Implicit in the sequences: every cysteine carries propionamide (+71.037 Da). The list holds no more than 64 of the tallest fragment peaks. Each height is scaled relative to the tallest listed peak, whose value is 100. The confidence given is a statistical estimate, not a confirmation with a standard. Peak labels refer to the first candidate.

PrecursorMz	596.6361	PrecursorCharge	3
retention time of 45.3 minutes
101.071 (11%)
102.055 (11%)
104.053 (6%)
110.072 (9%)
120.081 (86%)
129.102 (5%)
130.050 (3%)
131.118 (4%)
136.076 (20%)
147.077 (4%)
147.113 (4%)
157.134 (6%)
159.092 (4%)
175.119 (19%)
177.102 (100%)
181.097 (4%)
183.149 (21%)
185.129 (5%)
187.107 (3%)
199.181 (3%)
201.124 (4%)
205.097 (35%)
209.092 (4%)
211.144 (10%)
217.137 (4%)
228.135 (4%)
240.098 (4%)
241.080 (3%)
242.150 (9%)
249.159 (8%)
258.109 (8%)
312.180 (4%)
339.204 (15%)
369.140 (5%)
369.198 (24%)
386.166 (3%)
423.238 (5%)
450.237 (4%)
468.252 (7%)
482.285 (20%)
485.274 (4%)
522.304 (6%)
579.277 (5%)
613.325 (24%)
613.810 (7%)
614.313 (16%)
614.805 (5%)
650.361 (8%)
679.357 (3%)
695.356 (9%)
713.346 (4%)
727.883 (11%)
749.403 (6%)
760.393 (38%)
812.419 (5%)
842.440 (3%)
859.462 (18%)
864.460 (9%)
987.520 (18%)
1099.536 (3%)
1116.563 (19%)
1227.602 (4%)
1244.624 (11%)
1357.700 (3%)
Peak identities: 175.12 [y1], 312.18 [y2], 369.20 [y3], 482.29 [y4], 613.33 [y5], 760.39 [y6], 859.46 [y7], 987.52 [y8], 1116.56 [y9], 1244.62 [y10], 1357.70 [y11], 679.36 [y11++], 727.88 [y12++], 205.10 [b2], 842.44 [y7-NH3], 1099.54 [y9-NH3], 1227.60 [y10-NH3], 613.81 [y10-H2O++], 177.10 [a2], 183.15 [int(PL-CO)], 211.14 [int(PL)], 228.14 [int(QV)], 240.10 [int(QE-H2O)], 242.15 [int(LQ)], 258.11 [int(QE)], 339.20 [int(PLQ)], 386.17 [int(QEQ)], 101.07 [immonium Q], 102.06 [immonium E], 104.05 [immonium M], 110.07 [immonium H], 120.08 [immonium F]
Best match: GFEPLQEQVFMLGHR
P(correct): 99%
Calculated monoisotopic mass: 1786.8825 Da; Share of listed intensity explained: 75%

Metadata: Enzyme: trypsin. The data come from Q Exactive.